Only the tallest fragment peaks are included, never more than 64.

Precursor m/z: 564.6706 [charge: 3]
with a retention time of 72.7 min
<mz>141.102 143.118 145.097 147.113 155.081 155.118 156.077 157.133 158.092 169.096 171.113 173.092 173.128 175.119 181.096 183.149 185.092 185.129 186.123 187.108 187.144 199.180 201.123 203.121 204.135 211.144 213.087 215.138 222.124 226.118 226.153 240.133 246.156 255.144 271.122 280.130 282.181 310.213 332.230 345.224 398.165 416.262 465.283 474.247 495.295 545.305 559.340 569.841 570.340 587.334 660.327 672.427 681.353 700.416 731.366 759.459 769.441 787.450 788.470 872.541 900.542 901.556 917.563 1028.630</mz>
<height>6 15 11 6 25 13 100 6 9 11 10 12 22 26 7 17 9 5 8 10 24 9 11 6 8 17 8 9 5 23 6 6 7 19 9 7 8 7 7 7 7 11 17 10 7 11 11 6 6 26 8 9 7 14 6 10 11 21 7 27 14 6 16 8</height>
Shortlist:
#1 MRSVLISLKQAPLVH, probability 0.99
Modifications: none | Chemical formula: C76H134N22O19S | Monoisotopic mass: 1690.9916 Da | Precursor mass error: -1.0 ppm | Intensity explained: 41% | Measured neutral mass: 1690.990 Da | Order not shown by the fragments: M1-V4, Q10-A11, P12-L13
Marked peaks: 156.077 is y1, 255.144 is y2, 271.122 is b2-NH3, 282.181 is APL internal, 310.213 is PLV internal, 465.283 is y4, 474.247 is b4, 559.340 is a5, 569.841 is b10-H2O^2+, 570.340 is b10-NH3^2+, 587.334 is b5, 672.427 is a6, 700.416 is b6, 759.459 is a7, 769.441 is b7-H2O, 787.450 is b7, 872.541 is a8, 900.542 is b8, 1028.630 is b9

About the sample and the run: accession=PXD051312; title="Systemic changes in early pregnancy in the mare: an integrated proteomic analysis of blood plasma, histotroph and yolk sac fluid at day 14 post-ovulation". The origin of the sample is Equus caballus. The enzyme used for digestion was trypsin. Fragmented using HCD.